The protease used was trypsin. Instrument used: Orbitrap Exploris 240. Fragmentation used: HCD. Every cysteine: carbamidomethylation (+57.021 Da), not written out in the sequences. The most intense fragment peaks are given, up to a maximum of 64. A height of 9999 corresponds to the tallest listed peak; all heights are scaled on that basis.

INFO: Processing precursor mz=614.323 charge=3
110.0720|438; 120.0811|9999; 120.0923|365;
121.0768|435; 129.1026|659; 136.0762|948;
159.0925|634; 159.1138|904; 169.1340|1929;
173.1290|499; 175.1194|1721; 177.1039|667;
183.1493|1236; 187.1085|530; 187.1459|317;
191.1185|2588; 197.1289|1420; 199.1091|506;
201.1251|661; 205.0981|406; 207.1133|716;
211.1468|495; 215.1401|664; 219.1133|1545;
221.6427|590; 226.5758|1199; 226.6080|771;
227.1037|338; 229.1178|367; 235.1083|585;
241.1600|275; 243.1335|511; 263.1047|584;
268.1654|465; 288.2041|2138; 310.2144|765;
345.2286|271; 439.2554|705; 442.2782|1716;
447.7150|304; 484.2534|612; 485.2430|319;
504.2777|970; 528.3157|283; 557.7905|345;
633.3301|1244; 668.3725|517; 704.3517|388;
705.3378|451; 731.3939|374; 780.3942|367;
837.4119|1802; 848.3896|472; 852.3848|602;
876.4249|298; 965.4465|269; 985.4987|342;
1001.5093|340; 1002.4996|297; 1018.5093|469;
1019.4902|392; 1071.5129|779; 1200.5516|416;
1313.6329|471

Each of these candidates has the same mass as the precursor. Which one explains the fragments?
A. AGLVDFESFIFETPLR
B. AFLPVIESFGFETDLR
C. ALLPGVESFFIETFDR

It is B, AFLPVIESFGFETDLR. b and y ions matched: 2 for A, 11 for B and 3 for C.

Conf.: 0.99
Interpreted peaks: 120.0811 [imm F], 191.1185 [a2], 288.2041 [y2], 169.1340 [int(PV-CO)], 837.4119 [y7], 175.1194 [y1], 219.1133 [b2], 197.1289 [int(PV)], 633.3301 [y5], 183.1493 [int(LP-CO)], 504.2777 [y4], 1071.5129 [y9], 310.2144 [int(LPV)], 207.1133 [int(SF-CO)], 439.2554 [int(PVIE)], 177.1039 [int(FG-CO)], 215.1401 [int(IE-CO)], 201.1251 [int(DL-CO)], 235.1083 [int(SF)], 243.1335 [int(IE)], 211.1468 [int(LP)], 1313.6329 [y11], 1200.5516 [y10], 205.0981 [int(FG)], 229.1178 [int(DL)], 780.3942 [y6], 528.3157 [b5]